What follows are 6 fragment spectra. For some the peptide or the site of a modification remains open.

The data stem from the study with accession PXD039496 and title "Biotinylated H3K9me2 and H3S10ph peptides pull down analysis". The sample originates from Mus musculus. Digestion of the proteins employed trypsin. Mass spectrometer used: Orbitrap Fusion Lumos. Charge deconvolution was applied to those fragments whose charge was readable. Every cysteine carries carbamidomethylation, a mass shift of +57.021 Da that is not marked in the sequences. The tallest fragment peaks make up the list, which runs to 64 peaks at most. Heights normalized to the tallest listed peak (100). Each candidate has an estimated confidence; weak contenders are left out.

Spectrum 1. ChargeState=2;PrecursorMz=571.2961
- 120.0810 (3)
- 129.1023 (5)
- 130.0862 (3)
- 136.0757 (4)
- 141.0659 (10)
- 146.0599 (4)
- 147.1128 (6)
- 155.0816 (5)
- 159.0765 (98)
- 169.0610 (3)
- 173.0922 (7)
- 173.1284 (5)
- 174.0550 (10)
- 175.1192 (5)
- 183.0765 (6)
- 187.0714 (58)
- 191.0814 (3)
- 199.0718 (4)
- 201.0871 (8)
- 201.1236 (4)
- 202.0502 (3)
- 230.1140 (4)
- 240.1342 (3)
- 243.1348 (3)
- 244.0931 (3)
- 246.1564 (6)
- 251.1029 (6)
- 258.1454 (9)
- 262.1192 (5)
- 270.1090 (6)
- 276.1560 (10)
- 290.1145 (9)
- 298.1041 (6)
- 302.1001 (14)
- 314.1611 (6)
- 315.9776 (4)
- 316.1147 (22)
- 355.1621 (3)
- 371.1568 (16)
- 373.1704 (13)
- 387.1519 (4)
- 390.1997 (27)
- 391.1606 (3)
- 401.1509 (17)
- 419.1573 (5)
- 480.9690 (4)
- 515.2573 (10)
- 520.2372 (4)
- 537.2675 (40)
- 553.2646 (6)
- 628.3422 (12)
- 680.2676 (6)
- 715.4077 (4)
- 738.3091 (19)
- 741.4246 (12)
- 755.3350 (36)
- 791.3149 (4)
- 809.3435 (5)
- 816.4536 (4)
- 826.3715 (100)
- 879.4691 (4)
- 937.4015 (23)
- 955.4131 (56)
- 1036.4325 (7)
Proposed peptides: unknown

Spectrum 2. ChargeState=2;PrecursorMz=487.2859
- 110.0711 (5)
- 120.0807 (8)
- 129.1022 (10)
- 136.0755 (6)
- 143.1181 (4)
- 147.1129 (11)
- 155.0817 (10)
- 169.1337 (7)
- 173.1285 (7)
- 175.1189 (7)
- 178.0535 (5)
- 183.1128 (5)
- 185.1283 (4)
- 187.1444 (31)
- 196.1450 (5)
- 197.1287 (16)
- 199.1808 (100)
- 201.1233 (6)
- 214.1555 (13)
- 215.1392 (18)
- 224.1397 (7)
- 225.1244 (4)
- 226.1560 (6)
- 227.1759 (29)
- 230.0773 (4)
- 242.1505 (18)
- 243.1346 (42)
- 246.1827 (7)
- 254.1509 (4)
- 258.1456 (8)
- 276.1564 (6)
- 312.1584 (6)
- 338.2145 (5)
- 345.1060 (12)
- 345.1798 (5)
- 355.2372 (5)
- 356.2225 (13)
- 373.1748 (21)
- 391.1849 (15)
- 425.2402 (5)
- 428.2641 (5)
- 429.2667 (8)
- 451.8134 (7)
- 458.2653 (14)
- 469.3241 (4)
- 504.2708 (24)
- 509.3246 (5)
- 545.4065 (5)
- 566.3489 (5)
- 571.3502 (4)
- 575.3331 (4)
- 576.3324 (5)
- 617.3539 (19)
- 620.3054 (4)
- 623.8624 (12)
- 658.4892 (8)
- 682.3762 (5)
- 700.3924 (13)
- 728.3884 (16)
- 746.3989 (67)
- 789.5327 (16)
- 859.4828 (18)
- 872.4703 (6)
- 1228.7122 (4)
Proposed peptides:
1. IELLEEVK selected as M+1	0.95
Elemental formula: C44H77N9O15
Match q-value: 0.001
Assigned peaks:
243.1346: b2
504.2708: y4
617.3539: y5
859.4828: y7
215.1392: a2
356.2225: b3
147.1129: y1
129.1022: y1-18
246.1827: y2
338.2145: b3-18
225.1244: b2-18

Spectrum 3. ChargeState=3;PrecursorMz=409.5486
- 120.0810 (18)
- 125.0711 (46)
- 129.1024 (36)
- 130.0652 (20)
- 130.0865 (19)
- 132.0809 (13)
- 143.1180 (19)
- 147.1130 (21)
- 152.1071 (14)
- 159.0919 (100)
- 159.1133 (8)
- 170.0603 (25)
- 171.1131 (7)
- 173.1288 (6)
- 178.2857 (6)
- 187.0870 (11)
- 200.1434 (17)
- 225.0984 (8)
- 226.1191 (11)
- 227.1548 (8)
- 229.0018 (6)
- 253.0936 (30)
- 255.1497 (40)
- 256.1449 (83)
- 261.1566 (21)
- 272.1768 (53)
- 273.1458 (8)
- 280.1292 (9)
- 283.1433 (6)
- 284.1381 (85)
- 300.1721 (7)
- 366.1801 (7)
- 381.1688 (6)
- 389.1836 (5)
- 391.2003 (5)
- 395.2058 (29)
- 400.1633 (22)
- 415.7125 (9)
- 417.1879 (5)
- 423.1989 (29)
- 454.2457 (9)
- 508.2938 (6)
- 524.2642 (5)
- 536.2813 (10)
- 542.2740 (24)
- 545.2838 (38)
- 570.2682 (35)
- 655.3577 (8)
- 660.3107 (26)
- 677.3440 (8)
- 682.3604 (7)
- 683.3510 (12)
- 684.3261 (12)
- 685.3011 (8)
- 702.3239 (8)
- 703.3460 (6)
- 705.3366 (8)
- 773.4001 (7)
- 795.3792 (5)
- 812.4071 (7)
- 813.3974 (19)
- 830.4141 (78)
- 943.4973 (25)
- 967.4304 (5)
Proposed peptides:
1. PWLGLDHFNK	0.99
Elemental formula: C59H83N15O14
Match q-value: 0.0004
Assigned peaks:
159.0919: immonium W
284.1381: b2
256.1449: a2
830.4141: y7
272.1768: internal WL-28
545.2838: y4
129.1024: y1-18
253.0936: internal DH
423.1989: internal GLDH
660.3107: y5
943.4973: y8
400.1633: internal DHF
261.1566: y2
147.1130: y1
143.1180: internal LG-28
130.0865: y1-17
813.3974: y7-17
120.0810: immonium F
454.2457: b4
415.7125: y7^2
273.1458: y4^2
225.0984: internal DH-28
300.1721: internal WL
682.3604: b6
812.4071: y7-18
773.4001: y6
366.1801: internal LDH
171.1131: internal LG
391.2003: y3-17

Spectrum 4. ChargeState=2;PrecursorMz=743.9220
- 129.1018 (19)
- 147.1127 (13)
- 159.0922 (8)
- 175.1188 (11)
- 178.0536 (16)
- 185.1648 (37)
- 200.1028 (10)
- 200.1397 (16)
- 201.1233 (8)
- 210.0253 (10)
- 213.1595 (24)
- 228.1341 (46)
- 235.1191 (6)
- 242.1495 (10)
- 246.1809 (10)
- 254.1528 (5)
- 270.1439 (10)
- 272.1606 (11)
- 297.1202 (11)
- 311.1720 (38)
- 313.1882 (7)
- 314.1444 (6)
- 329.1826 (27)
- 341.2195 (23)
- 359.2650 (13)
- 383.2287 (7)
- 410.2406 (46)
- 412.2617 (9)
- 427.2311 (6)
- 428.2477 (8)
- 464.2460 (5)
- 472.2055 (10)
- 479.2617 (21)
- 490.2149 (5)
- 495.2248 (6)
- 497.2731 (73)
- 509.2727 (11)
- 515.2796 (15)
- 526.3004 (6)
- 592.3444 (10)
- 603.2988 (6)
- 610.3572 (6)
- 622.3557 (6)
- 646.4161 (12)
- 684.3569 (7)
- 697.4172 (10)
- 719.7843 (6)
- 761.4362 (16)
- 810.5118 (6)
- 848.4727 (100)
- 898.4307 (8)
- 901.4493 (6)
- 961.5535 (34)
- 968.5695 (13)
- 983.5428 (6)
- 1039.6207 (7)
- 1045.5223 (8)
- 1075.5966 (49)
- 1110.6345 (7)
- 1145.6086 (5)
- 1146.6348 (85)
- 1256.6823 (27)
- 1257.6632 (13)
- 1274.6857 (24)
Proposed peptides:
1. VLQANISDTSVIVK	0.90
Elemental formula: C65H115N17O22
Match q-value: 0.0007
Assigned peaks:
848.4727: y8
1146.6348: y11
1075.5966: y10
228.1341: internal NI
185.1648: a2
961.5535: y9
1256.6823: y12-18
213.1595: b2
1274.6857: y12
341.2195: b3
129.1018: y1-18
200.1397: internal NI-28
761.4362: y7
1257.6632: y12-17
147.1127: y1
359.2650: y3
646.4161: y6
509.2727: b5-17
242.1495: internal LQ
200.1028: internal QA
246.1809: y2
201.1233: internal IS
313.1882: internal LQA
526.3004: b5
622.3557: b6-17
314.1444: internal QAN
427.2311: internal LQAN

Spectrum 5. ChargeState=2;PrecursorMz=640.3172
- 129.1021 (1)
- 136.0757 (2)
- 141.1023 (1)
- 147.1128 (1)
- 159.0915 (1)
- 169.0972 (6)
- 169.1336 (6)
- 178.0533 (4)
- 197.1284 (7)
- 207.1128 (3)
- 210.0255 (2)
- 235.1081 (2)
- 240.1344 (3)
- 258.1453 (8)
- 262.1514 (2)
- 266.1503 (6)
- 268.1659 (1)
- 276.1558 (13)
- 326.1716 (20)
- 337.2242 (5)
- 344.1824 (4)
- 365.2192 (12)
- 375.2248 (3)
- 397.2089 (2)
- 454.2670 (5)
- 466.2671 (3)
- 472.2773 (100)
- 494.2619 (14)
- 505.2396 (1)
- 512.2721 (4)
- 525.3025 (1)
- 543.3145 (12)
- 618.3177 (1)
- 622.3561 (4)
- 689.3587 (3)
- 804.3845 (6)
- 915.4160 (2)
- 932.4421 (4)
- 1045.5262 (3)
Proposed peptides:
1. AYLQDALQDSR	0.90
Elemental formula: C54H86N16O20
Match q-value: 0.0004
Assigned peaks:
804.3845: y7
932.4421: y8
1045.5262: y9
207.1128: a2
689.3587: y6
235.1081: b2
262.1514: y2
915.4160: y8-17
136.0757: immonium Y
618.3177: y5
505.2396: y4

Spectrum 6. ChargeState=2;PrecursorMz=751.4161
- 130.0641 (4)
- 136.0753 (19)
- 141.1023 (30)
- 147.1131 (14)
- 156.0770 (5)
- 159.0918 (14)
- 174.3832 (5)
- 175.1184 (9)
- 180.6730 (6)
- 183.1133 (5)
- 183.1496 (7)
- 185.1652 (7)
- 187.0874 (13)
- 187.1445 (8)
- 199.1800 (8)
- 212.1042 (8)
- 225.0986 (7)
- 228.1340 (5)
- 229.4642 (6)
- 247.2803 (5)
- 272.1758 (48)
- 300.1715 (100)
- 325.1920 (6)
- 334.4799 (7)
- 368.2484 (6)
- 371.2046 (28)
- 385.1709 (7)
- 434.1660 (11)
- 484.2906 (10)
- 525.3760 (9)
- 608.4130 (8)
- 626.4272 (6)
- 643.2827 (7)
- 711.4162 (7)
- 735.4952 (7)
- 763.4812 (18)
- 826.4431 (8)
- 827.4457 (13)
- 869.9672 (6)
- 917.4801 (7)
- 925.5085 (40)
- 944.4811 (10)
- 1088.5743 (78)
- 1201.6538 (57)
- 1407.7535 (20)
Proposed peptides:
1. LWIYVDNILHSK selected as M+1	0.99
Elemental formula: C72H109N17O18
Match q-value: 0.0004
Assigned peaks:
300.1715: b2
1088.5743: y9
1201.6538: y10
272.1758: a2
925.5085: y8
371.2046: y3
136.0753: immonium Y
147.1131: y1
159.0918: immonium W
827.4457: y7 M+1
484.2906: y4
826.4431: y7
711.4162: y6
225.0986: internal HS
228.1340: internal NI